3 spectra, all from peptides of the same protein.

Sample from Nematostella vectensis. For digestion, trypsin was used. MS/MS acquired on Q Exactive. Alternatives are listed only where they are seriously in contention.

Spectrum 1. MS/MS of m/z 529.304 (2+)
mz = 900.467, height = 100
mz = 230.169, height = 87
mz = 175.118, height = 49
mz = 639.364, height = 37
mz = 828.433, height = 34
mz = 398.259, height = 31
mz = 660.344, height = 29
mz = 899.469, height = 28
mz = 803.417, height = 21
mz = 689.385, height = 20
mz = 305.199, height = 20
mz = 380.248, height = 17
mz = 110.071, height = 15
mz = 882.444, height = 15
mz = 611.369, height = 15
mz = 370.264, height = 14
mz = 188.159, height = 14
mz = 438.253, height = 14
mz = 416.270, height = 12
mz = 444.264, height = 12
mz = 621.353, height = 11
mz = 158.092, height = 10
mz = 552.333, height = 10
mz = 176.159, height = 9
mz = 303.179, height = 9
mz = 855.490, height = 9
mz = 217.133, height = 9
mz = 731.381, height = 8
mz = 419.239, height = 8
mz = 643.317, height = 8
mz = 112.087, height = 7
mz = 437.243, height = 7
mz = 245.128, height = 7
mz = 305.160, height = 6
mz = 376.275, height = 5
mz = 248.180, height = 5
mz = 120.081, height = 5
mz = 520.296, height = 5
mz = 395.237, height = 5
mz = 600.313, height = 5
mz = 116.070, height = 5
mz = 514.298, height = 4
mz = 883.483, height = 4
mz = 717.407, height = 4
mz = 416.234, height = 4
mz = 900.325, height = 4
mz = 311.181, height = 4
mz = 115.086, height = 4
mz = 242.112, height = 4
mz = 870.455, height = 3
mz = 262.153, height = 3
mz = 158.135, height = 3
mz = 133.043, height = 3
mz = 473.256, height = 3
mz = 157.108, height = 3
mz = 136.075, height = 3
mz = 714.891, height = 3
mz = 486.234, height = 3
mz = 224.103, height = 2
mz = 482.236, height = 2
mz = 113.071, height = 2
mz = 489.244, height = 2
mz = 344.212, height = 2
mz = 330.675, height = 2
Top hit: (tmt)-PAPGSPFR
Reliability: very high
What each peak is: 230.169 = tag ion, 175.118 = y(1), 639.364 = b(5), 398.259 = b(2), 660.344 = y(6), 380.248 = b(2)-H2O, 611.369 = a(5), 370.264 = a(2), 621.353 = b(5)-H2O, 158.092 = y(1)-NH3, 552.333 = b(4), 855.490 = a(7), 731.381 = y(7), 419.239 = y(3), 643.317 = y(6)-NH3, 112.087 = R-NH3 immonium, 245.128 = y(4)-NH3 2+, 305.160 = y(2)-NH3, 120.081 = F immonium, 520.296 = p-H2O 2+, 883.483 = b(7), 242.112 = PGS internal, 157.108 = y(1)-H2O, 486.234 = PGSPF internal, 224.103 = PGS-H2O internal, 489.244 = y(4)-NH3, 330.675 = y(6) 2+

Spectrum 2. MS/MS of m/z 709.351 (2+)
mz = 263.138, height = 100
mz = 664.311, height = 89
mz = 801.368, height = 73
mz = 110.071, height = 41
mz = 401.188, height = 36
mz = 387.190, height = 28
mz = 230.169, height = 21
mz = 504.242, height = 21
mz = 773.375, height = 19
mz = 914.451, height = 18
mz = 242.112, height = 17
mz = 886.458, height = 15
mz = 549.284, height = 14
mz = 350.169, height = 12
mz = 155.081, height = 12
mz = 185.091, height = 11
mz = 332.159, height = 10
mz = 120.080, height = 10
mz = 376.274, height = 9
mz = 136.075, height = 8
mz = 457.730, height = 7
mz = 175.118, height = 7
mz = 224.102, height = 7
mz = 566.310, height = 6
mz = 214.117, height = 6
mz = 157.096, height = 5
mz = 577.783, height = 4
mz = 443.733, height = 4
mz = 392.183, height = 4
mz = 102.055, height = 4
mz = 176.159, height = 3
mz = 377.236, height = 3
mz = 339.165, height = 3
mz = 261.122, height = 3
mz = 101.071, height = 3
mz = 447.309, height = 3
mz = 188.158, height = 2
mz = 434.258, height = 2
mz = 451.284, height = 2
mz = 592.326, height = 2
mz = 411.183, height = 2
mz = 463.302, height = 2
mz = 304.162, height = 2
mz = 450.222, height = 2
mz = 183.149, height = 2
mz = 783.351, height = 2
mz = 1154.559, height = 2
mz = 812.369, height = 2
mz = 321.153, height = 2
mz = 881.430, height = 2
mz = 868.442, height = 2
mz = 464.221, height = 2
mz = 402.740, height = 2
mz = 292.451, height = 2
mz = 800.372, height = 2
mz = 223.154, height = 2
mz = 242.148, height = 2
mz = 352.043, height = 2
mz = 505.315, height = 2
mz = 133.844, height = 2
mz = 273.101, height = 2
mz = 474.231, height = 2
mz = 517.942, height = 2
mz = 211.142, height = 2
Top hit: (tmt)-FGDDHIPGSPF
Reliability: very high
What each peak is: 263.138 = y(2), 664.311 = b(4), 801.368 = b(5), 110.071 = H immonium, 401.188 = b(5) 2+, 230.169 = tag ion, 504.242 = y(5), 773.375 = a(5), 914.451 = b(6), 242.112 = PGS internal, 886.458 = a(6), 549.284 = b(3), 350.169 = y(3), 155.081 = PG internal, 185.091 = SP internal, 332.159 = y(3)-H2O, 120.080 = F immonium, 457.730 = b(6) 2+, 224.102 = PGS-H2O internal, 157.096 = SP-CO internal, 392.183 = b(5)-H2O 2+, 377.236 = b(1), 339.165 = PGSP internal, 434.258 = b(2), 183.149 = IP-CO internal, 783.351 = b(5)-H2O, 211.142 = IP internal

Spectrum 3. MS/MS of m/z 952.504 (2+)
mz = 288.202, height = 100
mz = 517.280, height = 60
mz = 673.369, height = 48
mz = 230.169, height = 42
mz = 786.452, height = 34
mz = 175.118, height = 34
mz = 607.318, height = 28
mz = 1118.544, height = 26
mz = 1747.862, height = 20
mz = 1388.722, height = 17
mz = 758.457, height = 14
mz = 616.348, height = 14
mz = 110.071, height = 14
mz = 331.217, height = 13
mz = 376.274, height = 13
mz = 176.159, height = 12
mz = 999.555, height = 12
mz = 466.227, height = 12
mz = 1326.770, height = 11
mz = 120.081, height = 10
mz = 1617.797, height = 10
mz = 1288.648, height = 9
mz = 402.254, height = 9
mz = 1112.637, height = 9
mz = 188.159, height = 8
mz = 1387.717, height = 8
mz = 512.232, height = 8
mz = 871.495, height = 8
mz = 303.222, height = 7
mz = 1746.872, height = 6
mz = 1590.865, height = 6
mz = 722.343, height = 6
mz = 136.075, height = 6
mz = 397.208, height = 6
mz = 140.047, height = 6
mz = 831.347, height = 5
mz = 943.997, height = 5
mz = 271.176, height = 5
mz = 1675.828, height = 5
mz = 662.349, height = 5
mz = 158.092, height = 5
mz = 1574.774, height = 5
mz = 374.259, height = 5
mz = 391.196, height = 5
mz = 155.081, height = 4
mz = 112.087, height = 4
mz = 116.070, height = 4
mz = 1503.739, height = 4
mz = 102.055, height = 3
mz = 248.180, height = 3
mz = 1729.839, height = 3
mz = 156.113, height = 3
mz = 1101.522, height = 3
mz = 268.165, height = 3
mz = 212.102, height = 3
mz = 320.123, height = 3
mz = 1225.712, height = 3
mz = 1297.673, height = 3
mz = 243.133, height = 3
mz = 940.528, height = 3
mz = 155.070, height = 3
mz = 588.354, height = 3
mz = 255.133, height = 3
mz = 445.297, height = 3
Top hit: (tmt)-TADVGIPGLEDFGDLR
Reliability: very high
What each peak is: 288.202 = y(2), 517.280 = b(3), 673.369 = b(5), 230.169 = tag ion, 786.452 = b(6), 175.118 = y(1), 607.318 = y(5), 1118.544 = y(10), 758.457 = a(6), 616.348 = b(4), 331.217 = b(1), 120.081 = F immonium, 1288.648 = y(12), 402.254 = b(2), 1387.717 = y(13), 512.232 = PGLED internal, 303.222 = a(1), 722.343 = y(6), 397.208 = PGLE internal, 271.176 = y(2)-NH3, 158.092 = y(1)-NH3, 374.259 = a(2), 155.081 = PG internal, 112.087 = R-NH3 immonium, 102.055 = E immonium, 1101.522 = y(10)-NH3, 268.165 = GIP internal, 320.123 = DFG internal, 1297.673 = b(11), 243.133 = LE internal, 940.528 = b(8), 588.354 = a(4)

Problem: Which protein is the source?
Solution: Calponin-homology (CH) domain-containing protein (NEMVEDRAFT_v1g239614, A7RNL3).